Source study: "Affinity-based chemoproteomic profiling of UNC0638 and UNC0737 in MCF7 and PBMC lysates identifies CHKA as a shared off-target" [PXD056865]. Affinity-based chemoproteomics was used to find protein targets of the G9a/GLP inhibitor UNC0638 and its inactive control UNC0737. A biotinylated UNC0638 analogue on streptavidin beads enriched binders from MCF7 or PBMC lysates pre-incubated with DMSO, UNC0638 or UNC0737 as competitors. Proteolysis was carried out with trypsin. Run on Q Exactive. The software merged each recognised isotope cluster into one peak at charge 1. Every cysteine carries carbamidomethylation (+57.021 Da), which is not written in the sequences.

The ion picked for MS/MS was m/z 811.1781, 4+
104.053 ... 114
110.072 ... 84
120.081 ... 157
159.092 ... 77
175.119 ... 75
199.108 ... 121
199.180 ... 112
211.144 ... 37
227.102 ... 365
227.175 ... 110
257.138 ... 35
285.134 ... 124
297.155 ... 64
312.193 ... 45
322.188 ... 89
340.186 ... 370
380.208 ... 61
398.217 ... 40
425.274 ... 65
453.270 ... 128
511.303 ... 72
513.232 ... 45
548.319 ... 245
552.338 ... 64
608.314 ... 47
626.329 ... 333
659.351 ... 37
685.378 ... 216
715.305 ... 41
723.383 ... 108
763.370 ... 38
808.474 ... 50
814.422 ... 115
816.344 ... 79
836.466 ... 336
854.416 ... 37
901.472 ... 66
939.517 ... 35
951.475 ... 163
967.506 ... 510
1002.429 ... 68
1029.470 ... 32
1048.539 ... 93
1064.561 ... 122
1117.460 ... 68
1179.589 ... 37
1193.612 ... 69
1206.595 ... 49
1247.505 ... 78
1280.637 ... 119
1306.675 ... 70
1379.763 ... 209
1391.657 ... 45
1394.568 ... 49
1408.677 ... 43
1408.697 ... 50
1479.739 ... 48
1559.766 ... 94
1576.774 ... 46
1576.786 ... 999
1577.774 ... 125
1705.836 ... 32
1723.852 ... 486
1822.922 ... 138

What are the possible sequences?
HFLLDPLMPELLVFPAQTDLHEHPLYR (secure, 99%)

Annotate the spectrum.
104.05  M immonium
110.07  H immonium
120.08  F immonium
175.12  y(1)
199.11  PE-CO internal
199.18  LL-CO internal
211.14  PL internal
227.10  PE internal
227.18  LL internal
257.14  a(2)
285.13  b(2)
297.16  PAQ internal
340.19  PEL internal
380.21  b(3)-H2O
398.22  b(3)
453.27  PELL internal
511.30  b(4)
513.23  PAQTD internal
548.32  y(4)
552.34  PELLV internal
608.31  y(15)^3
626.33  b(5)
685.38  y(5)
723.38  b(6)
808.47  a(7)
814.42  y(6)
836.47  b(7)
939.52  a(8)
951.48  y(7)
967.51  b(8)
1064.56  b(9)
1179.59  y(9)
1193.61  b(10)
1280.64  y(10)
1306.68  b(11)
1391.66  y(11)-NH3
1408.70  y(11)
1479.74  y(12)
1559.77  y(13)-NH3
1576.79  y(13)
1705.84  y(14)-H2O
1723.85  y(14)
1822.92  y(15)

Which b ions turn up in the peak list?
b2, b3, b4, b5, b6, b7, b8, b9, b10 and b11.

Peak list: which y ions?
y1, y4, y5, y6, y7, y9, y10, y11, y12, y13, y14 and y15.

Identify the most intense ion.
m/z 1576.786 is y(13): the last 13 residues (PAQTDLHEHPLYR), charge 1+.

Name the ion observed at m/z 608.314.
You are looking at y(15)^3 at m/z 608.314, which corresponds to the last 15 residues (VFPAQTDLHEHPLYR), charge 3+.